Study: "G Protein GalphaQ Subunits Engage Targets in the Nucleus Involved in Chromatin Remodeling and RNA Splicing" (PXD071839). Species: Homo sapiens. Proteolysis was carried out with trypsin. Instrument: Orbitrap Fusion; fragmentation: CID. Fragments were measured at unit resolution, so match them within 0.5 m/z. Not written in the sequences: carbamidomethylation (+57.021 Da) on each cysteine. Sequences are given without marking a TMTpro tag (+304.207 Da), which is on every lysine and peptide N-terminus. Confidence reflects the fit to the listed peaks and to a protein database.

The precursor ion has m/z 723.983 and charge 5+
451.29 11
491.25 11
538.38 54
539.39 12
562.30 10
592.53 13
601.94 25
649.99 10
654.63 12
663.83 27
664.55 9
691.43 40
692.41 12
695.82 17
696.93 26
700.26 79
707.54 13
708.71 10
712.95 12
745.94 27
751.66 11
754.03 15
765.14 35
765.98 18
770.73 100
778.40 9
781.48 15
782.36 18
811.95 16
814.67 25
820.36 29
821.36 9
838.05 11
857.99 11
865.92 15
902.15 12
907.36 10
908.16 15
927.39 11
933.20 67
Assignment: ADAEEPQEHIHIQWVDDDKNVSK, 99%
PTMs: only the fixed ones
Calculated mass: 3614.8787 Da
Explained intensity: 40%
Organism: Homo sapiens
Observed mass: 3614.879 Da
Ions assigned: 451.29 -> y1, 538.38 -> y2, 751.66 -> y4, 765.14 -> y8^2, 933.20 -> y18^3, 491.25 -> b2, 562.30 -> b3, 691.43 -> b4, 820.36 -> b5, 712.95 -> b10^2, 781.48 -> b11^2, 838.05 -> b12^2, 902.15 -> b13^2, 539.39 -> y2+i, 692.41 -> b4+i, 821.36 -> b5+i